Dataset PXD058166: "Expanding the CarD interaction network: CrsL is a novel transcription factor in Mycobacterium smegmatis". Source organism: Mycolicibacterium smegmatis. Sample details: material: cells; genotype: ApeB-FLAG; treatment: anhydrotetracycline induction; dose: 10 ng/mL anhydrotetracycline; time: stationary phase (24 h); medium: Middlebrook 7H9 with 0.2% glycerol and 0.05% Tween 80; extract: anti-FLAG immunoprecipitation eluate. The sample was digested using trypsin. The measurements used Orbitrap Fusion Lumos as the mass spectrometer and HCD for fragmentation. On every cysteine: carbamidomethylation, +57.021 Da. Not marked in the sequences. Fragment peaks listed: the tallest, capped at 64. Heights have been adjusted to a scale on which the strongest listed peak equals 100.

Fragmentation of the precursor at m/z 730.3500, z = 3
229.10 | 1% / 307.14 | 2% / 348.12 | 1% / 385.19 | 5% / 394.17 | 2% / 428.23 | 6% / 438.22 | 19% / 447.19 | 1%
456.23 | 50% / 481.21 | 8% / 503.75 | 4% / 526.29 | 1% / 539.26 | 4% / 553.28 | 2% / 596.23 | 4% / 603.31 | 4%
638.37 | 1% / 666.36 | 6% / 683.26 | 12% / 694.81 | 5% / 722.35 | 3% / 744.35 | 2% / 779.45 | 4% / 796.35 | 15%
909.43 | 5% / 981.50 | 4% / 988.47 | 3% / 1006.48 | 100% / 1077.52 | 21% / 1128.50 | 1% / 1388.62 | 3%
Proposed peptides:
1) AALSEMVVPYGDSSPTHWNK (prob. 0.60)
Measured neutral mass: 2188.028 Da
Marked peaks: y12^2 at 694.81, y13^2 at 744.35, y10 at 1128.50, y12 at 1388.62